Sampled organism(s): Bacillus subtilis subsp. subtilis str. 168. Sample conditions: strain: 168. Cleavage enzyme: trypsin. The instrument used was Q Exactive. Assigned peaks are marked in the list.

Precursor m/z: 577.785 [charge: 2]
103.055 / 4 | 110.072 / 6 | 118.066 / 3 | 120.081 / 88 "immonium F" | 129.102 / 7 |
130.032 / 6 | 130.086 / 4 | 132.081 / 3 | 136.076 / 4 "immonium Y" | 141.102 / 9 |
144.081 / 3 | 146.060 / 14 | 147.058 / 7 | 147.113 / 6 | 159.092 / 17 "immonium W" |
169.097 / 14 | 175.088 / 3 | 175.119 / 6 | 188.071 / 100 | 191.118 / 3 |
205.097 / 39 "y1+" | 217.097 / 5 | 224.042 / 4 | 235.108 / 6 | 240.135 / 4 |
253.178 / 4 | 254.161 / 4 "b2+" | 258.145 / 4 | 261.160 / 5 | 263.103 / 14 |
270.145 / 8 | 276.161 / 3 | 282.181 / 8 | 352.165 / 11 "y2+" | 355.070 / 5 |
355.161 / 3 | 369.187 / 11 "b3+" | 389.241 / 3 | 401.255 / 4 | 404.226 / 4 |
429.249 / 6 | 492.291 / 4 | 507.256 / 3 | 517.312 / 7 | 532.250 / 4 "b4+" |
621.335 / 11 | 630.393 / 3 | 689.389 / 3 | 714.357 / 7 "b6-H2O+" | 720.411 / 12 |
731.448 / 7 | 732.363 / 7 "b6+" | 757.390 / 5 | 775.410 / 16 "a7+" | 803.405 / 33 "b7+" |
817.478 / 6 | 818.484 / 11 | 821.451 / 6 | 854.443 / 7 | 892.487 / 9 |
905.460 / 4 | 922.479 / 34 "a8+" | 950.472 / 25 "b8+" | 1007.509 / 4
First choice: RPDYISAFW (0.99)
Mods: none
Elemental formula: C56H75N13O14
Calculated mass: 1153.5556 Da
Intensity explained: 44%
Cleavages seen: 6 of 8
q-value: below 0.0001
Organism: Bacillus subtilis
Order taken from the database: R1-P2, I5-S6